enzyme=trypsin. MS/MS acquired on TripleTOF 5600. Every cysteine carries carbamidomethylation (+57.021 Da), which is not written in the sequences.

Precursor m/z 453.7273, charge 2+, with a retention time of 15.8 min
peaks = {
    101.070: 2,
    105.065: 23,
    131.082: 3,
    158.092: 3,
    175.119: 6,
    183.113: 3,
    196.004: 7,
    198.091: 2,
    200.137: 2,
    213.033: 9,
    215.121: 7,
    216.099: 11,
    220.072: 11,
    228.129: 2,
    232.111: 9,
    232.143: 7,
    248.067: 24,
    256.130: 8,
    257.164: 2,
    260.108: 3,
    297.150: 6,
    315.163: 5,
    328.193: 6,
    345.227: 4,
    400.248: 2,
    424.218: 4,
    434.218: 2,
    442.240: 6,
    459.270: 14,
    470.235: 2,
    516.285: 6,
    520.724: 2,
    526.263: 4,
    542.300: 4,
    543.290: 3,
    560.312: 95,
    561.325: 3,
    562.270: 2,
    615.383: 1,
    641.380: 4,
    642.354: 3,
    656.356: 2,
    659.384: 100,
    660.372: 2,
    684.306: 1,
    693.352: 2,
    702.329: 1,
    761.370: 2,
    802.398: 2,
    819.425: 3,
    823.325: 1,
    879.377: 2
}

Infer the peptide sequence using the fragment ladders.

The neutral mass calculated from the precursor m/z 453.7273 and charge 2+ is 905.440 Da.

In the y series, reading runs from the C-terminus and begins at water plus a proton (19.018):
y1 175.119: +156.101 = R
y2 232.143: +57.024 = G
y3 345.227: +113.084 = L/I
y4 459.270: +114.043 = N
y5 560.312: +101.042 = T
y6 659.384: +99.072 = V
y7 819.425: +160.041 = C(+57.02)
MH+ - last y ion: 87.02 = S

Peptide: SCVTNLGR | calculated mass: 905.439 Da. Caveat: nothing in these steps tells L from I.

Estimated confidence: high
Fragment annotation:
175.119 y1
232.143 y2
345.227 y3
459.270 y4
560.312 y5
659.384 y6
819.425 y7
248.067 b2
158.092 y1-NH3
328.193 y3-NH3
442.240 y4-NH3
542.300 y5-H2O
543.290 y5-NH3
641.380 y6-H2O
642.354 y6-NH3
802.398 y7-NH3
220.072 a2
216.099 int TN
232.111 int CV-CO
260.108 int CV